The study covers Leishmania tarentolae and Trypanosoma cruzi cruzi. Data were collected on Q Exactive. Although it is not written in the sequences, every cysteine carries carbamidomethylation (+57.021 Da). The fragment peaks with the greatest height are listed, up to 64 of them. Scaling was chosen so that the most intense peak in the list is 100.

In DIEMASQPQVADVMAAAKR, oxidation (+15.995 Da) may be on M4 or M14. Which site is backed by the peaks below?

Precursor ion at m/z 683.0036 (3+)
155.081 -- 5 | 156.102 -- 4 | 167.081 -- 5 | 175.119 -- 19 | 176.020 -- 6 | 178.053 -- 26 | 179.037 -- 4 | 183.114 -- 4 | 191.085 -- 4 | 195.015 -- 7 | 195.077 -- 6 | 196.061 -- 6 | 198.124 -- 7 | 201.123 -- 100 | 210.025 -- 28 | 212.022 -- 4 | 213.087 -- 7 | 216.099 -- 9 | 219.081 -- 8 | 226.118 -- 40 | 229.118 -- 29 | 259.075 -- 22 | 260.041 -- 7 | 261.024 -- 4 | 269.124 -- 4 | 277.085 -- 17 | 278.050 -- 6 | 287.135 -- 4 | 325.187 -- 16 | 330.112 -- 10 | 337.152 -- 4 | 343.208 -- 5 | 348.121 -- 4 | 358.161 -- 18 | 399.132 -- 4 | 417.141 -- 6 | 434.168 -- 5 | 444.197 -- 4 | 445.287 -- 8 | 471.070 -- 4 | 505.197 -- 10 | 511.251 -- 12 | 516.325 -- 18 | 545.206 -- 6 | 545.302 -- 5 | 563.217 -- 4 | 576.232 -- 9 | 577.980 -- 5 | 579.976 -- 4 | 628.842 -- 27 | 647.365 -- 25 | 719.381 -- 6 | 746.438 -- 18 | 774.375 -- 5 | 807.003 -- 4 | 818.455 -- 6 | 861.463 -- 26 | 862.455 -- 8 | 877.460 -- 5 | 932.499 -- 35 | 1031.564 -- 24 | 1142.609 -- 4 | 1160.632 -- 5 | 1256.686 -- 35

site: M4 | peptide: DIEM[+15.9949]ASQPQVADVMAAAKR. The ions y12++ at 628.842, y9+ at 932.499 and y12+ at 1256.686 fit M4 and not M14.

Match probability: 99%
Interpreted peaks:
ion	m/z
y1+	175.119
internal M[+15.9949]A-CO	191.085
internal QP-CO	198.124
a2+	201.123
internal SQ	216.099
internal M[+15.9949]A	219.081
internal QP	226.118
b2+	229.118
internal EM[+15.9949]-H2O	259.075
internal ASQ-H2O	269.124
internal EM[+15.9949]	277.085
internal ASQ	287.135
internal PQV	325.187
internal EM[+15.9949]A-H2O	330.112
internal EM[+15.9949]A	348.121
b3+	358.161
internal M[+15.9949]ASQ	434.168
y4+	445.287
b4+	505.197
internal PQVAD	511.251
y5+	516.325
b5+	576.232
y12++	628.842
y6+	647.365
y7+	746.438
y8+	861.463
y8+ M+1	862.455
y9+	932.499
y10+	1031.564
y11-NH3+	1142.609
y12+	1256.686